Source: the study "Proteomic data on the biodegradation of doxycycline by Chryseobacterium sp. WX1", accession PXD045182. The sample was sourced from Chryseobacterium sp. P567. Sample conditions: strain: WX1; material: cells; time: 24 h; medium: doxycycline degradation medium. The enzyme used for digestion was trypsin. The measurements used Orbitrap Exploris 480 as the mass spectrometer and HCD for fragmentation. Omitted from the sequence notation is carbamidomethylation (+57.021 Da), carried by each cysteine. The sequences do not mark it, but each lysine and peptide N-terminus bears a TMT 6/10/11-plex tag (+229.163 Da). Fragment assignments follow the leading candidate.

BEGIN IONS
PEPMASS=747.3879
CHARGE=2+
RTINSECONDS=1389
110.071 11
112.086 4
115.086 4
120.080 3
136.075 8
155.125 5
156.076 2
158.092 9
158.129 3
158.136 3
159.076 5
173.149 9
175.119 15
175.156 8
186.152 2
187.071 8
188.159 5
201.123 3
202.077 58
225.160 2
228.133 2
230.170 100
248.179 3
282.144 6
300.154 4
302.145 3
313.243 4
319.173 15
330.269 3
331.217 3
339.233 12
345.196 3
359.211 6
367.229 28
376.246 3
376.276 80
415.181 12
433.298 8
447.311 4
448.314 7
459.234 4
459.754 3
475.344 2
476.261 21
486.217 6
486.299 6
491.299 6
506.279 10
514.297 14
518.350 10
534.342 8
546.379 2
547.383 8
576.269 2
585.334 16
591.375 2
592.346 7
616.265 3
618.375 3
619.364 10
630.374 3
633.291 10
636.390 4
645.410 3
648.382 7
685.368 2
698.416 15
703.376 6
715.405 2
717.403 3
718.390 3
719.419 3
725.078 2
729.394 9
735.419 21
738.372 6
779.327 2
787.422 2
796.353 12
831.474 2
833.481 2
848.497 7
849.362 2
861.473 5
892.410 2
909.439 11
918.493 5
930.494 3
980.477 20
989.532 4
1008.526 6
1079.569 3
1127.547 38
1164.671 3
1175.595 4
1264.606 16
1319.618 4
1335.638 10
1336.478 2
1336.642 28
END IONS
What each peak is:
175.119,y1
319.173,y3
576.269,y6
633.291,y7
796.353,y8
909.439,y9
980.477,y10
1127.547,y11
367.229,b1
514.297,b2
585.334,b3
698.416,b4
861.473,b5
918.493,b6
459.754,b6²⁺
989.532,b7
1175.595,b9
158.092,y1-NH3
302.145,y3-NH3
616.265,y7-NH3
779.327,y8-NH3
892.410,y9-NH3
339.233,a1
486.299,a2
833.481,a5
738.372,parent-H2O²⁺
110.071,immonium H
112.086,immonium R-NH3
120.080,immonium F
136.075,immonium Y
230.170,cleaved tag
Rank 1: HFALYGAGESGR (almost certain)
PTMs: only the fixed ones
Elemental formula: C64[13C]4H101N18[15N]O19
Theoretical neutral mass: 1492.7626 Da
Precursor error: -0.9 ppm
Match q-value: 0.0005
Protein match: Periplasmic beta-glucosidase (bglX, A0A411DIK0)
Protein positions: 217-228
Measured neutral mass: 1492.761 Da
Stretches of unproven order: G8-E9, S10-G11